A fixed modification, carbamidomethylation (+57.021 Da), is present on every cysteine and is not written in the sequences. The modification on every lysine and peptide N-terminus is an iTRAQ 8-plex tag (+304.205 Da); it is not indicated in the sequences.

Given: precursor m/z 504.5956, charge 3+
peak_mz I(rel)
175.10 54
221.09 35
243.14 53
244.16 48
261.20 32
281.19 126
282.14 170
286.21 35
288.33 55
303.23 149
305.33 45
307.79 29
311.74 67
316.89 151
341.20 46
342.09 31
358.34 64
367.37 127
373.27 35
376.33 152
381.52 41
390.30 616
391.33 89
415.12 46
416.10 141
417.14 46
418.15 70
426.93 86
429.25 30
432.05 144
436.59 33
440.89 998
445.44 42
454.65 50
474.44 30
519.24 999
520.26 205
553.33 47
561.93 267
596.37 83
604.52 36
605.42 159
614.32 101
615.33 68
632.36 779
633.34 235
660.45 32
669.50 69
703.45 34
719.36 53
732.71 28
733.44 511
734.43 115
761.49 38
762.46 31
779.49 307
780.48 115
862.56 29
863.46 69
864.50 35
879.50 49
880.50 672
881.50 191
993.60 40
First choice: ANDQFLESQR (99%)
Mods: only the fixed ones; Theoretical neutral mass: 1510.7683 Da; Precursor error: -2.2 ppm; Cleavages seen: 8 of 9; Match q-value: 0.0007; Protein: Rab GTPase-binding effector protein 1 (Rabep1, O35550); Protein positions: 283-292; Order not shown by the fragments: N2-D3
Identified fragments: y4 (519.24), b5(2+) (440.89), y5 (632.36), b5 (880.50), y3 (390.30), b4 (733.44), y6 (779.49), b7(2+) (561.93), y5+i (633.34), y4+i (520.26), b5+i (881.50), b3 (605.42), b1 (376.33), y5(2+) (316.89), y2 (303.23), b5-H2O(2+) (432.05), b4(2+) (367.37), b4+i (734.43), y6+i (780.48), y3+i (391.33), b8-H2O(2+) (596.37), b9(2+) (669.50), b5-NH3 (863.46), y1 (175.10), b6 (993.60), y6-H2O (761.49), b5-NH3+i (864.50), y2-NH3 (286.21), y3-NH3 (373.27)

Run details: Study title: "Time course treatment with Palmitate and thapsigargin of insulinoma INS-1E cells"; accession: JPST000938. The analysed material came from Rattus rattus. Proteolysis: trypsin. MS/MS on LTQ Orbitrap Velos, fragmentation by CID. The fragment scans are low resolution (about ±0.5 m/z).